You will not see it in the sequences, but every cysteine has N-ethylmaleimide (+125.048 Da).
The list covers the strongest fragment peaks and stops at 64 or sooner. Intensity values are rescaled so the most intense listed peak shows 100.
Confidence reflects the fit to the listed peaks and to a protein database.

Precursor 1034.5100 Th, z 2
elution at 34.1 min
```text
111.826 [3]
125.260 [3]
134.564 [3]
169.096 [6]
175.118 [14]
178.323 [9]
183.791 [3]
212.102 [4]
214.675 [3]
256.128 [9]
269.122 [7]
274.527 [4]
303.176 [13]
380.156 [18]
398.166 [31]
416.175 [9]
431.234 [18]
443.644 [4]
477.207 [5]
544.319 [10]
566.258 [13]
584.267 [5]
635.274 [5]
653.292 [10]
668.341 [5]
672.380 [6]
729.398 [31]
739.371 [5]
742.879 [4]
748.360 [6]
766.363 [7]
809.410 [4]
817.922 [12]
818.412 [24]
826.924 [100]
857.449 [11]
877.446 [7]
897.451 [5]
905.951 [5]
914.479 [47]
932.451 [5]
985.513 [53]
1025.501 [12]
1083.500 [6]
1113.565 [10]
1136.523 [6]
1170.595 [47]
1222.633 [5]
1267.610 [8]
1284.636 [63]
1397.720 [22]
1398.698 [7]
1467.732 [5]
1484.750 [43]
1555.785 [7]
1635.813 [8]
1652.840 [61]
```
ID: EGAGTPASLNGQAGQGQLQQR, 0.99
Mods: none | Chemical formula: C83H138N30O32 | Matched intensity: 87% | Backbone bonds with an ion: 18 of 20 | Measured neutral mass: 2067.005 Da
Peak annotations:
| m/z | ion |
|---|---|
| 169.096 | int(PA) |
| 175.118 | y(1) |
| 256.128 | int(GTP) |
| 303.176 | y(2) |
| 398.166 | b(5)-H2O |
| 416.175 | b(5) |
| 431.234 | y(3) |
| 544.319 | y(4) |
| 566.258 | b(7)-H2O |
| 584.267 | b(7) |
| 653.292 | b(8)-H2O |
| 672.380 | y(5) |
| 729.398 | y(6) |
| 742.879 | y(14)^2 |
| 766.363 | b(9)-H2O |
| 817.922 | y(16)-H2O^2 |
| 818.412 | y(16)-NH3^2 |
| 826.924 | y(16)^2 |
| 857.449 | y(7) |
| 877.446 | y(17)^2 |
| 897.451 | y(8)-NH3 |
| 905.951 | y(18)^2 |
| 914.479 | y(8) |
| 985.513 | y(9) |
| 1025.501 | precursor-H2O^2 |
| 1083.500 | b(12) |
| 1113.565 | y(10) |
| 1136.523 | b(13)-H2O |
| 1170.595 | y(11) |
| 1267.610 | y(12)-NH3 |
| 1284.636 | y(12) |
| 1397.720 | y(13) |
| 1467.732 | y(14)-NH3 |
| 1484.750 | y(14) |
| 1555.785 | y(15) |
| 1635.813 | y(16)-NH3 |
| 1652.840 | y(16) |

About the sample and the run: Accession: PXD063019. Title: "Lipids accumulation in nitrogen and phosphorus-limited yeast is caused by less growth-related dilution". The study covers Yarrowia lipolytica and Rhodotorula toruloides. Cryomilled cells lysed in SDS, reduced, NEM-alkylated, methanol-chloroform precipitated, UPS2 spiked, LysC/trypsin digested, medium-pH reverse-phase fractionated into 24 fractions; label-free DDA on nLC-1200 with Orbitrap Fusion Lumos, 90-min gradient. Conditions of this sample: strain: IFO0880; material: cells; method: label-free data-dependent acquisition, Orbitrap Fusion Lumos. Protease for the digest: trypsin. The fragmentation method was HCD.